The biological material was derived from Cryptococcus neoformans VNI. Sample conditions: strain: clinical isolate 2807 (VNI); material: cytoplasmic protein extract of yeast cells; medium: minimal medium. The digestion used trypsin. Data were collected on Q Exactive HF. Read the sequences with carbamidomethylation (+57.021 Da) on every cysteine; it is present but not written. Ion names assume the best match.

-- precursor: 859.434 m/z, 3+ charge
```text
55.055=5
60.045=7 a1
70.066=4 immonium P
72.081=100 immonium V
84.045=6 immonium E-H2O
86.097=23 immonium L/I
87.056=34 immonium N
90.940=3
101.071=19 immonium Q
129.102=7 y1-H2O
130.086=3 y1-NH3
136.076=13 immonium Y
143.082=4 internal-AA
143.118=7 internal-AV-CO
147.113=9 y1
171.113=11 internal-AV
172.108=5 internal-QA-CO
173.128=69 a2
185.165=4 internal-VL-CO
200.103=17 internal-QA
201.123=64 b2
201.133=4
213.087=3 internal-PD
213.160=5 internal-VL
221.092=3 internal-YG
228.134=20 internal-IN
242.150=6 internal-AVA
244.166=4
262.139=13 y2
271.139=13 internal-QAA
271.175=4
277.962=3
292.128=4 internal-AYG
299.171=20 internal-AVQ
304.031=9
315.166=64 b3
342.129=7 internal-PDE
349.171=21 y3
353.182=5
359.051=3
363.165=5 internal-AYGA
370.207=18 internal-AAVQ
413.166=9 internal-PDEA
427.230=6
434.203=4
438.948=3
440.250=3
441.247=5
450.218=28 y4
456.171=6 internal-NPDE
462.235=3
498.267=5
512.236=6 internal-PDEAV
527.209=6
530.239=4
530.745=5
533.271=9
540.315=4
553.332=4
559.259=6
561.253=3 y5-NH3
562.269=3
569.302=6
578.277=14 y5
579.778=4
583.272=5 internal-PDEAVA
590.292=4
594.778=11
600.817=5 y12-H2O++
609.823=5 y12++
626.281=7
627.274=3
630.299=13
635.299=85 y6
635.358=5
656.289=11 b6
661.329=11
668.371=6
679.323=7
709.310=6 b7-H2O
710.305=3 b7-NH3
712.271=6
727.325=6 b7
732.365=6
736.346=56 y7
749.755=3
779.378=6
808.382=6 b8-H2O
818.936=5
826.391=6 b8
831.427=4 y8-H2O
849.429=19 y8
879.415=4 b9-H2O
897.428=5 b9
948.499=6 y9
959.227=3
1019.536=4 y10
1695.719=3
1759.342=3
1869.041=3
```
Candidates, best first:
* SINPDEAVAYGAAVQAAVLTGQTSDK (very high, 99%)
Calculated mass: 2575.2766 Da
Intensity explained: 80%
Cleavages seen: 17 of 25
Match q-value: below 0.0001
Taxon: Cryptococcus neoformans